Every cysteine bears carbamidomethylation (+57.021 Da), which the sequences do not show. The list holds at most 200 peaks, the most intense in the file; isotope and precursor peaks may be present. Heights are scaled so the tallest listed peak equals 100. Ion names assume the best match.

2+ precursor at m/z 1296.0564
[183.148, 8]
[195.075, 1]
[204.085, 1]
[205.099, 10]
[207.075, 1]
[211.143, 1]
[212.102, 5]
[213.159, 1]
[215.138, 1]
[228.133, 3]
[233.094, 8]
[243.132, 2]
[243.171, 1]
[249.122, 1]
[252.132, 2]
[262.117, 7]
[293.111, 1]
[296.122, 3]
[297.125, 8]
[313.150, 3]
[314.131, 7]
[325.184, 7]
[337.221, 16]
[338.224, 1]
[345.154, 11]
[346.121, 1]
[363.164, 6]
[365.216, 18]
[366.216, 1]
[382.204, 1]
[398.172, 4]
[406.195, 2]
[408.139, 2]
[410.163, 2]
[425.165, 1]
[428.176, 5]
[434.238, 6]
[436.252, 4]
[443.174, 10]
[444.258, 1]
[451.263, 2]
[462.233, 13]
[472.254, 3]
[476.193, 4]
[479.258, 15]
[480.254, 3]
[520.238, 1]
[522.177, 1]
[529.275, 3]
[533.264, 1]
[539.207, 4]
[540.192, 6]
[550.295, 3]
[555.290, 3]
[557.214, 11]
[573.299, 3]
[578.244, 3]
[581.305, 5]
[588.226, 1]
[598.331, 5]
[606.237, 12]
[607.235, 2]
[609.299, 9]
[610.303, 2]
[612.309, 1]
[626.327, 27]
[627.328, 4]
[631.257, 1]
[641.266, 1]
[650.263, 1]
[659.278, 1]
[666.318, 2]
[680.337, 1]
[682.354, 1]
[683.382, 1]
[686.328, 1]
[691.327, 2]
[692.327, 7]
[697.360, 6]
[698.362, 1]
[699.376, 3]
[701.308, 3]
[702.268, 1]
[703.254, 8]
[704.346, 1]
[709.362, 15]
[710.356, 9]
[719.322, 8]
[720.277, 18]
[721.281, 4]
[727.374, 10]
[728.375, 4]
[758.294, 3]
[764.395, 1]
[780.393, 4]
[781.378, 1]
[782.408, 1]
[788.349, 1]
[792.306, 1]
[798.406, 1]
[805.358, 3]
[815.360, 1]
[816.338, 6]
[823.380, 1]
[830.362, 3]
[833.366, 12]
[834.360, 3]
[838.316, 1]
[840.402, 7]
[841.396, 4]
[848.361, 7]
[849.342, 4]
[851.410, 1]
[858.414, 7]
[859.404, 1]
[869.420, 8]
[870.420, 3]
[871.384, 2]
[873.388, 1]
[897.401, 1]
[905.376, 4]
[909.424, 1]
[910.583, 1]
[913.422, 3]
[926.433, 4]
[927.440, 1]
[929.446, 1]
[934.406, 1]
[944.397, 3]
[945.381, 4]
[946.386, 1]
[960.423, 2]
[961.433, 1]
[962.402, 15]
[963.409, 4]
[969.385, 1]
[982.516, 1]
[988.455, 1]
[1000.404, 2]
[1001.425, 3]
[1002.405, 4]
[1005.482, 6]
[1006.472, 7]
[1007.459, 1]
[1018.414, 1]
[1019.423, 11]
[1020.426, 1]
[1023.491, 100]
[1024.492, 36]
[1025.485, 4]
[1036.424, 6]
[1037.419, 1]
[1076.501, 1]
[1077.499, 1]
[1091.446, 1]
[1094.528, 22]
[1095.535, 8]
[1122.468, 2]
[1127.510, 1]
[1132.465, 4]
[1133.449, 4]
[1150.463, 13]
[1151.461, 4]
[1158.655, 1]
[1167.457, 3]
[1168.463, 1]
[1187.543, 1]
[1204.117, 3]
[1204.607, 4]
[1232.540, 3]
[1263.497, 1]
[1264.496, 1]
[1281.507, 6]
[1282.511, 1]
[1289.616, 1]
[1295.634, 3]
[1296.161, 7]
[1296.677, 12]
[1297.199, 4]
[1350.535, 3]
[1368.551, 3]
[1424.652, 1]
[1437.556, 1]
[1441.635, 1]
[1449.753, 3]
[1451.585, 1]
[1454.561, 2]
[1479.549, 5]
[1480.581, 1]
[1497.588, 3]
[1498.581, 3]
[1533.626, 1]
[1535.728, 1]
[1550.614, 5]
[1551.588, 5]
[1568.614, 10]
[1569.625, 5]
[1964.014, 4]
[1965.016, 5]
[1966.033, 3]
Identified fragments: y2+ +MF = 297.125, y3+ +T = 398.172, y5+ +NF = 659.278, y7+ +PI = 869.420, y8+ +G = 926.433, y9+ +P = 1023.491, y10+ +A = 1094.528, y13+ +MSE = 1441.635, b2+ +NP = 212.102, b3+ +T = 313.150, b4+ +D = 428.176, b5+ +E = 557.214, b6+ +Y = 720.277, b7+ +L = 833.366, b8+ +E = 962.402, b9+ +G = 1019.423, b10+ +M = 1150.463, b11+ +M = 1281.507, b12+ +S = 1368.551, b13+ +E = 1497.588, b14+ +A = 1568.614, y5-H2O+ = 641.266, y7-H2O+ = 851.410, y8-NH3+ = 909.424, y9-H2O+ = 1005.482, y9-NH3+ = 1006.472, y10-H2O+ = 1076.501, b2-NH3+ = 195.075, b3-NH3+ = 296.122, b4-H2O+ = 410.163, b5-H2O+ = 539.207, b5-NH3+ = 540.192, b6-H2O+ = 702.268, b6-NH3+ = 703.254, b7-H2O+ = 815.360, b7-NH3+ = 816.338, b8-H2O+ = 944.397, b8-NH3+ = 945.381, b9-H2O+ = 1001.425, b9-NH3+ = 1002.405, b10-H2O+ = 1132.465, b10-NH3+ = 1133.449, b11-H2O+ = 1263.497, b12-H2O+ = 1350.535, b13-H2O+ = 1479.549, b14-H2O+ = 1550.614, b14-NH3+ = 1551.588, a8+ = 934.406, a10+ = 1122.468, int. PI-CO = 183.148, int. TM-CO = 205.099, int. PI = 211.143, int. LE-CO = 215.138, int. IN = 228.133, int. TM = 233.094, int. LE = 243.132, int. FT = 249.122, int. PGP = 252.132, int. NF = 262.117, int. EY = 293.111, int. PTD = 314.131, int. PIN = 325.184, int. NFT-H2O = 345.154, int. TDE = 346.121, int. NFT = 363.164, int. PGPI = 365.216, int. GPIN = 382.204, int. EYL = 406.195, int. DEY = 408.139, int. PTDE = 443.174, int. PINF = 472.254, int. PGPIN = 479.258, int. PINFT = 573.299, int. PTDEY = 606.237, int. PGPINF = 626.327, int. PTDEYL = 719.322, int. PGPI M+1 = 366.216, int. PTDEY M+1 = 607.235, int. PGPINF M+1 = 627.328, b6+ M+1 = 721.281, y7+ M+1 = 870.420, y8+ M+1 = 927.440, b8-NH3+ M+1 = 946.386, b8+ M+1 = 963.409, b9+ M+1 = 1020.426, y9+ M+1 = 1024.492, y10-H2O+ M+1 = 1077.499, y10+ M+1 = 1095.535, b10+ M+1 = 1151.461, b11-H2O+ M+1 = 1264.496, b11+ M+1 = 1282.511, b13+ M+1 = 1498.581, b14+ M+1 = 1569.625
Best candidate: NPTDEYLEGMMSEAPGPINFTMF
ID confidence: very high, 99%
Mods: none
Formula: C114H167N25O38S3
Error: -3.2 ppm
Observed mass: 2590.098 Da

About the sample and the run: This one is from Homo sapiens. Steady-state SILAC comparison of autophagy-deficient (Atg5 knockout) and wild-type primary human fibroblasts. Heavy-labeled wild-type cells with vector were mixed 1:1 with unlabeled Atg5-/- cells from quiescent cultures, then fractionated and analyzed by LC-MS/MS. Sample conditions: run type: fraction series; material: primary fibroblasts, quiescent; genotype: mixed 1:1: Atg5 knockout and wild type with vector; method: SILAC 13C6 Arg/Lys heavy (wild type) vs light (Atg5-/-), high-pH fractionation, Q Exactive; silac mix: heavy wild type plus vector, light Atg5-/-; fraction: fraction 5. Fragmentation | HCD.